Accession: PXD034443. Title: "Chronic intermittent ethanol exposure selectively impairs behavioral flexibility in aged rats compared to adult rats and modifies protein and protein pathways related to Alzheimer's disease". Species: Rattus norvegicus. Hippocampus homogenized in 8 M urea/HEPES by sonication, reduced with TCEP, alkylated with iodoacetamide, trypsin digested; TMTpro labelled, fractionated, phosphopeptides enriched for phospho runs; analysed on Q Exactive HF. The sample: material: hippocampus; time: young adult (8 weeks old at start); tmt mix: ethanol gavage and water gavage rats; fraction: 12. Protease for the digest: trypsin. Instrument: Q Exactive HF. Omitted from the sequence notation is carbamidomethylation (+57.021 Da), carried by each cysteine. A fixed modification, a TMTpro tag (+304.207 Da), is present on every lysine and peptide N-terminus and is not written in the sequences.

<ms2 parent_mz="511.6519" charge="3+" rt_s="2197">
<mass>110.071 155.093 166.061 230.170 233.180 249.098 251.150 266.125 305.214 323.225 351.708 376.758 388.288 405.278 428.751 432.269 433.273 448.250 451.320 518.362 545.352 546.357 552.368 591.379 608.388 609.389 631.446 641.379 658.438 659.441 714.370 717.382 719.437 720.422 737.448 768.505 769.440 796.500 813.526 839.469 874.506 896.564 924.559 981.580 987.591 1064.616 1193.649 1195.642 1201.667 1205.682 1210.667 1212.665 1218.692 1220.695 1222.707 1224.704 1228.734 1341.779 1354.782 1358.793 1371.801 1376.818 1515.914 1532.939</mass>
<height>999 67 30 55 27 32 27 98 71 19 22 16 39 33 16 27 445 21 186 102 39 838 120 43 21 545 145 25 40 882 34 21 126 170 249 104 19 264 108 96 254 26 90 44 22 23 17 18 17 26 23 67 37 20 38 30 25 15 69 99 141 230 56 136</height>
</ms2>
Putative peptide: QLIHQGTK (very strong)
Modifications: only the fixed ones
Elemental formula: C56[13C]14H119N15[15N]4O18
Source protein: Glucose-6-phosphate isomerase (Gpi, Q6P6V0)
Taxon: Rattus norvegicus
Residues the ladder does not order: none
Ion assignments: 110.071 imm H | 659.441 b3 | 546.357 b2 | 609.389 y3 | 433.273 b1 | 796.500 b4 | 874.506 y5 | 737.448 y4 | 451.320 y1 | 720.422 y4-NH3 | 631.446 a3 | 1532.939 parent | 719.437 y4-H2O | 552.368 y2 | 768.505 a4 | 518.362 a2 | 266.125 HQ internal | 924.559 b5 | 305.214 cleaved tag | 981.580 b6 | 591.379 y3-H2O | 405.278 a1 | 251.150 IH internal | 896.564 a5 | 1064.616 b7-H2O | 987.591 y6 | 428.751 y5-H2O²⁺